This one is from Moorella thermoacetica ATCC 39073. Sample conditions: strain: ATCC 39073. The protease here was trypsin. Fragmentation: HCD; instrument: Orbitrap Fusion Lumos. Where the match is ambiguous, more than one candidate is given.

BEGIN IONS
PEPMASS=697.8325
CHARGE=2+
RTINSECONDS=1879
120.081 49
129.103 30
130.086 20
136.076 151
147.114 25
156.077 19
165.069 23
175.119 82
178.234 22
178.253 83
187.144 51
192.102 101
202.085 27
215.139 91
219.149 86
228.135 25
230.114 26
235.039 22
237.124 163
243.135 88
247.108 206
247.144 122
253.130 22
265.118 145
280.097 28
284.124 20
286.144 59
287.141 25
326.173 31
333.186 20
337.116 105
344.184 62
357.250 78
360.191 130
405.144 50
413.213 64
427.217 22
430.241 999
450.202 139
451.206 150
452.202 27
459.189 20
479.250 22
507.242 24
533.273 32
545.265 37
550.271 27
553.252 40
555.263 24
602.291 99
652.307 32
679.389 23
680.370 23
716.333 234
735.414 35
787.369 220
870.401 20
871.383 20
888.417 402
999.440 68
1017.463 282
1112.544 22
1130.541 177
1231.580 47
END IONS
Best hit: YTLETANGDPSAR - 99%
PTMs: none
Mass error: +2.2 ppm
Bonds covered: 11 of 12
Residues whose order the peaks leave open: S11-A12
Fragment matches: {"175.119": "y1", "333.186": "y3", "430.241": "y4", "545.265": "y5", "602.291": "y6", "716.333": "y7", "787.369": "y8", "888.417": "y9", "1017.463": "y10", "1130.541": "y11", "1231.580": "y12", "265.118": "b2", "507.242": "b4", "413.213": "y4-NH3", "870.401": "y9-H2O", "871.383": "y9-NH3", "999.440": "y10-H2O", "1112.544": "y11-H2O", "247.108": "b2-H2O", "360.191": "b3-H2O", "237.124": "a2", "479.250": "a4", "187.144": "internal-TL-CO", "215.139": "internal-TL", "243.135": "internal-LE", "326.173": "internal-TLE-H2O", "344.184": "internal-TLE", "136.076": "Imm-Y"}